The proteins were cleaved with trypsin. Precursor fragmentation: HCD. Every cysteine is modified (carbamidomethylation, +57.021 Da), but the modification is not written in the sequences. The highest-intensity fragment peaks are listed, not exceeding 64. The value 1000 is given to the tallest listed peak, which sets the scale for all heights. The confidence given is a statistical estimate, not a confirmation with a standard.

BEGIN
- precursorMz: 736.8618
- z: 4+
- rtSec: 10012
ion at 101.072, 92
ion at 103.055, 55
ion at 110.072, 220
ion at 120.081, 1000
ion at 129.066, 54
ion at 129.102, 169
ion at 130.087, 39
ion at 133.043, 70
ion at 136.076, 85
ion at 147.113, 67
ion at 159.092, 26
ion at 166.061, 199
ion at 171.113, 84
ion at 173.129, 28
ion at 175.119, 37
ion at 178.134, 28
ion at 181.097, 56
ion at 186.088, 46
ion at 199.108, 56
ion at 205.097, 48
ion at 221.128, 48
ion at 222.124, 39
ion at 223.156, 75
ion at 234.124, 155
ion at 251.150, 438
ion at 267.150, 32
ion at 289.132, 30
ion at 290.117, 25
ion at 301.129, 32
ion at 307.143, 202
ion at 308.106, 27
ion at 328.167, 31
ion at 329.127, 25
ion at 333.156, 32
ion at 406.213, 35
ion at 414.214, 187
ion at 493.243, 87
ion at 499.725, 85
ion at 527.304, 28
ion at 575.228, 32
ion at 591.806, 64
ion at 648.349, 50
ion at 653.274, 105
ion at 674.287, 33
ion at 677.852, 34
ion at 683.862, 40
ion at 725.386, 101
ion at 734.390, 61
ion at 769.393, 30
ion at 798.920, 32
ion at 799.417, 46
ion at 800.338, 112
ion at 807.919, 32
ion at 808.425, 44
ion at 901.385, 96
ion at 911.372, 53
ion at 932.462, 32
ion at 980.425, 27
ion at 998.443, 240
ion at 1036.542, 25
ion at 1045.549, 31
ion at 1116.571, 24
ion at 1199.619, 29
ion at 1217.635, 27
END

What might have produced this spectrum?
IHYIKNHEFIATFFGQPTFCSVCK - confident, 99%

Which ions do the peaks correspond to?
F immonium 120.081, b2 251.150, y8 998.443, H immonium 110.072, y2 307.143, b3 414.214, y1-H2O 129.102, y6 800.338, y5 653.274, b12-H2O(2+) 725.386, y7 901.385, Q immonium 101.072, y4 493.243, Y immonium 136.076, y8(2+) 499.725, int. PT-CO 171.113, a2 223.156, C(cam) immonium 133.043, y1 147.113, b9(2+) 591.806, b12(2+) 734.390, int. PT-H2O 181.097, int. PT 199.108, b10(2+) 648.349, int. FG 205.097, int. GQ 186.088, b13-NH3(2+) 799.417, b13(2+)+i 808.425, b11(2+) 683.862, y1-NH3 130.087, y3 406.213, b13(2+) 807.919, int. HY 301.129, int. FGQ 333.156, b13-H2O(2+) 798.920, y2-H2O 289.132, y8-H2O 980.425, int. FC 308.106, y2-NH3 290.117

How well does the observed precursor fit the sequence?
Calc. m/z 736.8623, error -0.7 ppm.